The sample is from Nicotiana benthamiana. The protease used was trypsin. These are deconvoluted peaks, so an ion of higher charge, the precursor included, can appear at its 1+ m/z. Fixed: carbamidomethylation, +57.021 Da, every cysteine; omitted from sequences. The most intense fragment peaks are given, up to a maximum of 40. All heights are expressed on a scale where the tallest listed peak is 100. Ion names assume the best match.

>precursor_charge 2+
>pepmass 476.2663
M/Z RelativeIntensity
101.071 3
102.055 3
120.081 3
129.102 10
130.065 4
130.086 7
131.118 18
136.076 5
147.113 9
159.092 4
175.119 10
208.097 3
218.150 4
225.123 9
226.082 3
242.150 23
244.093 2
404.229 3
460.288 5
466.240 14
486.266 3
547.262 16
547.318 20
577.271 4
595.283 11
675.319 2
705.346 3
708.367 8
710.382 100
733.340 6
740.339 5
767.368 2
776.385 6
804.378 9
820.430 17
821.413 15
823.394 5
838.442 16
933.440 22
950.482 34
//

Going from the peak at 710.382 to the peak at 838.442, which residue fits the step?
The peaks are 128.060 apart, matching glutamine (Q) with residue mass 128.059.

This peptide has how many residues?
It contains 8 residues.

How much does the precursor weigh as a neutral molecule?
Computed: 950.518 Da. Method: (m/z − 1.00728) × 2.

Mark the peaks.
ion	m/z
imm(Q)	101.071
imm(Y)	136.076
y1	175.119
b2-NH3	225.123
b2	242.150
y4	460.288
y5	547.318
y6	710.382
y7-H2O	820.430
y7-NH3	821.413
y7	838.442

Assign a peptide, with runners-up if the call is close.
IQYSSVVR
Assignment confidence: secure
Other possibilities: none close

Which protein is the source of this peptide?
FACT complex subunit SSRP1 (LOC104247767, A0A1U7YDG5, Nicotiana sylvestris), residues 244 to 251 (shared; other genes: 2).